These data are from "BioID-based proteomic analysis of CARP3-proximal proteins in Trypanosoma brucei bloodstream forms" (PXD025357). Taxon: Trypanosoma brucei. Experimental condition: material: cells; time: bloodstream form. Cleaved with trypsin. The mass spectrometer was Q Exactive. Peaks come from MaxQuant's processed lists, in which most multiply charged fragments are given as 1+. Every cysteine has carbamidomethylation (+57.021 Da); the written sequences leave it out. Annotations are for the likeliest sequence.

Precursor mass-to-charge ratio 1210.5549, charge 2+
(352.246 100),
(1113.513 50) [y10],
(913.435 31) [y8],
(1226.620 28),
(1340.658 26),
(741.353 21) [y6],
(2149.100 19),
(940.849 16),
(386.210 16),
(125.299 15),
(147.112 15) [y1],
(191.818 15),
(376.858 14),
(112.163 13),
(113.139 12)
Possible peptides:
#1 EGMSTSMLDELLAETAAYCVTK | 0.60
Measured neutral mass: 2419.095 Da